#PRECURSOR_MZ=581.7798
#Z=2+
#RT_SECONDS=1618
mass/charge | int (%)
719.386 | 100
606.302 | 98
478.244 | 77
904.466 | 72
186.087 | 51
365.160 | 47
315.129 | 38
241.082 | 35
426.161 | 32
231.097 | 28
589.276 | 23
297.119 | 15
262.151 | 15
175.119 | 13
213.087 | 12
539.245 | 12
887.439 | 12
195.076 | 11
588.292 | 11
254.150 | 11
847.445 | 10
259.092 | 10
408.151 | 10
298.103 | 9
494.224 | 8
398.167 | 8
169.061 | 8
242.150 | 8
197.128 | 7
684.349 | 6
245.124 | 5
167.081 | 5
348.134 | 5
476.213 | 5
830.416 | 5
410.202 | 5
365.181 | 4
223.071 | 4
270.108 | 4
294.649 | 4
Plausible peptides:
1. EEGQLQLCSR - 0.99
Molecular formula: C46H79N15O18S
Precursor error: +0.2 ppm
Explained intensity: 87%
Bond coverage: 8 of 9
Protein: Glutamate receptor ionotropic, NMDA 1 (Grin1, P35438)
Peak labels:
- y1, 175.12
- internal-GQ, 186.09
- a2, 231.10
- b2-H2O, 241.08
- internal-QL, 242.15
- y2-NH3, 245.12
- b2, 259.09
- y2, 262.15
- y5-H2O²⁺, 294.65
- internal-EGQ-H2O, 297.12
- b3-H2O, 298.10
- internal-EGQ, 315.13
- y3-NH3, 348.13
- y3, 365.16
- b4-H2O, 426.16
- y4, 478.24
- b5-H2O, 539.25
- y5-H2O, 588.29
- y5-NH3, 589.28
- y5, 606.30
- y6, 719.39
- y7-NH3, 830.42
- y7, 847.45
- y8-NH3, 887.44
- y8, 904.47

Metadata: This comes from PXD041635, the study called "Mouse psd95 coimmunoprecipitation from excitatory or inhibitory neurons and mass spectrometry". Taxonomy: Mus musculus. Recorded for this sample: genotype: PSD95-GFP knock-in, Cre in CaMKII excitatory neurons; neuron type: excitatory; extract: GFP nanobody pull-down of PSD95 complexes. Enzyme: trypsin. Spectra from LTQ, fragmentation method HCD.